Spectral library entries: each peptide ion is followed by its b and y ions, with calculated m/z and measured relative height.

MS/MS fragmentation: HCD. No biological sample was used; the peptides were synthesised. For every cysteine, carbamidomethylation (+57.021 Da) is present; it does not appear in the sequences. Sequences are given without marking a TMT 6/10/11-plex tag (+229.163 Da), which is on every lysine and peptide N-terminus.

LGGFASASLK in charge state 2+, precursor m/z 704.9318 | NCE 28
1066.609;100.0 [y9]
343.254;94.0 [b1]
376.276;56.0 [y1]
734.461;55.0 [y5]
805.498;47.0 [y6]
576.392;46.0 [y3]
675.403;44.0 [b5]
604.366;40.0 [b4]
1033.588;39.0 [b9]
833.472;35.0 [b7]
400.276;28.0 [b2]
647.429;26.0 [y4]
1009.588;25.0 [y8]
762.435;24.0 [b6]
920.504;21.0 [b8]
457.297;20.0 [b3]
952.567;20.0 [y7]
489.360;16.0 [y2]

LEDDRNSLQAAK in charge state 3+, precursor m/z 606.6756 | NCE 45
587.324;100.0 [b3]
376.276;90.0 [y1]
518.350;79.0 [y3]
447.313;75.0 [y2]
702.351;71.0 [b4]
343.254;50.0 [b1]
472.297;48.0 [b2]
646.409;37.0 [y4]
616.351;24.0 [y9^2]
960.568;21.0 [y7]
558.838;19.0 [y8^2]
650.838;19.0 [b9^2]
429.730;11.0 [b5^2]
686.357;11.0 [b10^2]
586.809;9.0 [b8^2]
846.525;9.0 [y6]
530.267;8.0 [b7^2]
759.493;8.0 [y5]
486.751;7.0 [b6^2]
1059.527;6.0 [b7]
738.386;5.0 [y11^2]
972.495;5.0 [b6]
1172.611;5.0 [b8]
673.865;3.0 [y10^2]
224.160;2.0 [y2^2]

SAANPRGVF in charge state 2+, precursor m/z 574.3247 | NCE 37
573.319;100.0 [b4]
413.740;31.0 [b6^2]
459.276;26.0 [b3]
575.330;21.0 [y5]
831.447;16.0 [y8]
317.202;12.0 [b1]
388.239;12.0 [b2]
491.785;12.0 [b8^2]
442.251;11.0 [b7^2]
166.086;10.0 [y1]
760.410;9.0 [y7]
689.373;6.0 [y6]
670.372;4.0 [b5]
265.155;2.0 [y2]

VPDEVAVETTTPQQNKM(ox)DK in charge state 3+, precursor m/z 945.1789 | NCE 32
329.239;100.0 [b1]
376.276;42.0 [y1]
840.466;33.0 [b6]
541.318;31.0 [b3]
670.361;25.0 [b4]
769.429;20.0 [b5]
939.535;20.0 [b7]
1068.578;13.0 [b8]
731.908;11.0 [y8^2]
1462.809;8.0 [y8]
491.303;7.0 [y2]
1169.625;6.0 [b9]
1270.673;6.0 [b10]
1253.149;5.0 [y18^2]
1371.720;4.0 [b11]
638.338;3.0 [y3]
883.480;3.0 [y11^2]
948.001;3.0 [y12^2]
997.535;3.0 [y13^2]
1098.599;3.0 [b16^2]
1109.639;3.0 [y5]
555.323;2.0 [y5^2]
782.432;2.0 [y9^2]
832.956;2.0 [y10^2]
1033.054;2.0 [y14^2]
1147.109;2.0 [y16^2]
1229.630;2.0 [b18^2]
1563.856;2.0 [y9]
426.291;1.0 [b2]
498.302;1.0 [y4^2]
619.352;1.0 [y6^2]
683.382;1.0 [y7^2]
995.596;1.0 [y4]
1082.588;1.0 [y15^2]
1237.698;1.0 [y6]

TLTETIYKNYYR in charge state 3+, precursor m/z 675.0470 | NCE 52
175.119;100.0 [y1]
331.218;95.0 [b1]
444.302;63.0 [b2]
674.392;56.0 [b4]
545.350;45.0 [b3]
775.440;32.0 [b5]
338.182;14.0 [y2]
501.246;8.0 [y3]
615.289;8.0 [y4]
888.524;7.0 [b6]
1349.741;3.0 [y8]

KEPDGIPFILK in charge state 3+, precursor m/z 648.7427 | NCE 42
464.779;100.0 [b4^2]
493.290;73.0 [b5^2]
376.276;58.0 [y1]
489.360;56.0 [y2]
358.739;30.0 [b2^2]
602.444;25.0 [y3]
846.565;23.0 [y5]
549.832;18.0 [b6^2]
749.512;12.0 [y4]
985.572;10.0 [b5]
587.428;9.0 [b1]
716.471;9.0 [b2]
928.550;8.0 [b4]
294.218;5.0 [b1^2]
598.358;5.0 [b7^2]
671.892;5.0 [b8^2]
407.265;4.0 [b3^2]
1098.656;4.0 [b6]
423.786;2.0 [y5^2]
1016.671;2.0 [y7]

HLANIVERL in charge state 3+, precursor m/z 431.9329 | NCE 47
367.229;100.0 [b1]
480.313;14.0 [b2]
516.314;13.0 [y4]
184.118;10.0 [b1^2]
288.203;7.0 [y2]
417.246;7.0 [y3]
551.350;5.0 [b3]
240.660;3.0 [b2^2]
665.393;3.0 [b4]
629.398;2.0 [y5]
132.102;1.0 [y1]
276.179;1.0 [b3^2]

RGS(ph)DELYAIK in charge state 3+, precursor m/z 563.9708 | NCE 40
376.276;100.0 [y1]
427.684;81.0 [b5^2]
560.397;73.0 [y3]
489.360;63.0 [y2]
363.163;52.0 [b4^2]
723.460;41.0 [y4]
484.226;26.0 [b6^2]
305.649;11.0 [b3^2]
565.758;8.0 [b7^2]
836.544;8.0 [y5]
222.150;7.0 [b2^2]
193.639;5.0 [b1^2]
386.271;5.0 [b1]
965.587;5.0 [y6]
601.276;3.0 [b8^2]
854.361;3.0 [b5]
725.318;2.0 [b4]

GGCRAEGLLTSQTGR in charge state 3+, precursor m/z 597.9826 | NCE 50
175.119;100.0 [y1]
459.227;51.1 [b7^2]
504.244;50.0 [b3]
515.769;48.9 [b8^2]
649.326;46.7 [y6]
344.213;43.3 [b2]
548.279;36.7 [y5]
232.140;32.2 [y2]
932.516;26.7 [y9]
762.410;25.6 [y7]
430.716;24.4 [b6^2]
333.188;22.2 [y3]
572.311;22.2 [b9^2]
287.192;21.1 [b1]
330.676;20.0 [b4^2]
1030.530;13.3 [b8]
1132.596;13.3 [y11]
461.247;10.0 [y4]
917.446;10.0 [b7]
1061.559;10.0 [y10]
860.425;7.8 [b6]
366.195;3.3 [b5^2]

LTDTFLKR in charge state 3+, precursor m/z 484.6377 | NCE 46
559.329;100.0 [b3]
175.119;72.0 [y1]
343.254;32.0 [b1]
660.377;31.0 [b4]
447.292;25.0 [y5^2]
444.302;18.0 [b2]
807.445;11.0 [b5]
396.768;4.0 [y4^2]
555.329;4.0 [y7^2]
893.577;4.0 [y5]
323.234;3.0 [y3^2]
920.529;3.0 [b6]
1109.652;3.0 [y7]
266.692;2.0 [y2^2]
504.806;2.0 [y6^2]
532.377;2.0 [y2]
645.461;2.0 [y3]
792.529;2.0 [y4]
1008.604;2.0 [y6]

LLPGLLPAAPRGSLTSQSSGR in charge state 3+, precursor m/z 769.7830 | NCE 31
926.505;100.0 [y19^2]
456.338;49.0 [b2]
343.254;35.0 [b1]
983.047;32.0 [y20^2]
836.581;15.0 [b6]
723.497;13.0 [b5]
736.384;9.0 [y15^2]
175.119;5.0 [y1]
979.480;5.0 [y10]
1067.115;5.0 [b20^2]
610.413;4.0 [b4]
664.934;4.0 [b11^2]
877.979;4.0 [y18^2]
616.821;3.0 [y12^2]
792.926;3.0 [y16^2]
951.572;3.0 [b17^2]
995.088;3.0 [b18^2]
844.027;2.0 [b15^2]
887.543;2.0 [b16^2]
1004.671;2.0 [b8]
1038.604;2.0 [b19^2]
652.339;1.0 [y13^2]
722.343;1.0 [y7]
849.468;1.0 [y17^2]
922.459;1.0 [y9]